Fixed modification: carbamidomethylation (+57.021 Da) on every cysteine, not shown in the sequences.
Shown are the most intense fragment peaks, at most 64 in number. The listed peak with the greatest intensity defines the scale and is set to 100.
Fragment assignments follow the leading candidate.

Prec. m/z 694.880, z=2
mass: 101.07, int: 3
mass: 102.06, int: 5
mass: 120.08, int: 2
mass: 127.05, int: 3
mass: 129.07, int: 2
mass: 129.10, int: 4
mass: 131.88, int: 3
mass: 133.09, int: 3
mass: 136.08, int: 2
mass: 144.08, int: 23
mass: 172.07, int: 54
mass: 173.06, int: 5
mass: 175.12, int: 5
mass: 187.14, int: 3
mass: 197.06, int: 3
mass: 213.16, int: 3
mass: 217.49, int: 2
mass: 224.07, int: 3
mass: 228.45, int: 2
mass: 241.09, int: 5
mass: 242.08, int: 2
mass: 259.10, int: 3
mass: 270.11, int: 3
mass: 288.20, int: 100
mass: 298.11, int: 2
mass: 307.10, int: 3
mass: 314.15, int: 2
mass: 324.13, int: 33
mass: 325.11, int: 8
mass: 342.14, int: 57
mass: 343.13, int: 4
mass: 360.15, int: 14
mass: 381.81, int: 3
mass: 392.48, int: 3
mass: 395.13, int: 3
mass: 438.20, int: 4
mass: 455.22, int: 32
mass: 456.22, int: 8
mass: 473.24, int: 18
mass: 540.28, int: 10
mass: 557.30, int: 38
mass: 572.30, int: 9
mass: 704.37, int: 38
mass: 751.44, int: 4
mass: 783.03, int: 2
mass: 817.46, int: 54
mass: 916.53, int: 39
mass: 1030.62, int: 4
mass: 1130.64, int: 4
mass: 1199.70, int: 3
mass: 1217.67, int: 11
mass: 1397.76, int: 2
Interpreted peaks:
| m/z | ion |
|---|---|
| 175.12 | y1 |
| 288.20 | y2 |
| 557.30 | y5 |
| 704.37 | y6 |
| 817.46 | y7 |
| 916.53 | y8 |
| 172.07 | b1 |
| 259.10 | b2 |
| 360.15 | b3 |
| 473.24 | b4 |
| 572.30 | b5 |
| 540.28 | y5-NH3 |
| 241.09 | b2-H2O |
| 242.08 | b2-NH3 |
| 342.14 | b3-H2O |
| 455.22 | b4-H2O |
| 144.08 | a1 |
| 173.06 | int GD |
| 213.16 | int LV |
| 270.11 | int PGD |
| 101.07 | imm(Q) |
| 120.08 | imm(F) |
Sequences that fit: {"(carb)-QSTLVLFPGDLR": "confident"}
PTMs: carbamylation on the N-terminus
Bonds covered: 9 of 11
Source protein: Matrix metalloproteinase-9 (MMP9, P14780)
Location: 25-36
Observed mass: 1387.745 Da

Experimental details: Sample species: Homo sapiens. Experimental condition: material: lung tissue; clinical group: lung squamous cell carcinoma tumor; method: label-free LC-MS/MS, Q Exactive, basic reversed-phase fractionation; fraction: bRPLC fraction 03. Digestion was done with trypsin. For these spectra the fragmentation method was HCD.